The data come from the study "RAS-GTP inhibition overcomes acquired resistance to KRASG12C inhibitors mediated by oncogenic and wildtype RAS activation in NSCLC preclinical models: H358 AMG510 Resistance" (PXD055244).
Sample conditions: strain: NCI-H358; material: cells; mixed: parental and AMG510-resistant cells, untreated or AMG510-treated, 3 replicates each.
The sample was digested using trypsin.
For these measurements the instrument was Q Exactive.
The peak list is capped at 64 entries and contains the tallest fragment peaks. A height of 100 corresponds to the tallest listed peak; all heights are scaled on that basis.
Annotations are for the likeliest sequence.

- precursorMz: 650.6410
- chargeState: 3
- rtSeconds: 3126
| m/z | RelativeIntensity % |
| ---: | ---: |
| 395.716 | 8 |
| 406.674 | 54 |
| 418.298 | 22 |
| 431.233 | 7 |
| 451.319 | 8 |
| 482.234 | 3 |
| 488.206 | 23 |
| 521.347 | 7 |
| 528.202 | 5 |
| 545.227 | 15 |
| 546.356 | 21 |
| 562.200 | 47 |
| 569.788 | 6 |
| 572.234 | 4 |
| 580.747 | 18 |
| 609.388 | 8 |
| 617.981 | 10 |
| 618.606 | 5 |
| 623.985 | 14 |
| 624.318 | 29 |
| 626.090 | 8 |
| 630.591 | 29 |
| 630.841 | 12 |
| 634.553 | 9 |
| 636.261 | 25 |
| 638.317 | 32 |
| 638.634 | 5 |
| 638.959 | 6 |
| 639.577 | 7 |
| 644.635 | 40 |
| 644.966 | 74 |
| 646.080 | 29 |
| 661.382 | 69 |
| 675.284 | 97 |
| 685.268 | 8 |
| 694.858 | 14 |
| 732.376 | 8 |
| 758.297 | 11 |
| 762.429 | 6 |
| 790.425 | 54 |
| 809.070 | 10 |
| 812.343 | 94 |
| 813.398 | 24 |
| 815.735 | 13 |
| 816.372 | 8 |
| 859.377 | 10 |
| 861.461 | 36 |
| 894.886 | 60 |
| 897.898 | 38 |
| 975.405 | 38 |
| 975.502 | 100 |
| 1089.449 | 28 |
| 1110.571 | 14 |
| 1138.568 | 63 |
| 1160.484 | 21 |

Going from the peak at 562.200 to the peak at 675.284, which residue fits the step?
Delta = 113.084; match: leucine or isoleucine (L/I) (residue mass 113.084).

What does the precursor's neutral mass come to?
A neutral mass of 1948.901 Da follows from (m/z − 1.00728) × 3.

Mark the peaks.
y(4) at 562.200; y(5) at 675.284; y(6) at 812.343; y(6)++ at 406.674; y(7) at 975.405; y(7)++ at 488.206; y(8) at 1089.449; y(8)++ at 545.227; y(9) at 1160.484; y(9)++ at 580.747; b(1) at 418.298; b(2) at 546.356; b(3) at 661.382; b(4) at 790.425; b(5) at 861.461; b(6) at 975.502; b(7) at 1138.568; b(8)++ at 638.317; b(9)++ at 694.858; b(10)++ at 816.372; y(9)-NH3++ at 572.234; y(10)-H2O++ at 636.261; y(12)-NH3++ at 758.297; a(4) at 762.429; a(7) at 1110.571; precursor-H3PO4+++ at 617.981; precursor-H2O+++ at 644.635; precursor-NH3+++ at 644.966

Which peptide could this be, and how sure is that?
[+304.2071]-LQDEANYHLY[+79.9663]GSR, firm

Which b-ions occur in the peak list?
b1, b2, b3, b4, b5, b6, b7, b8, b9 and b10.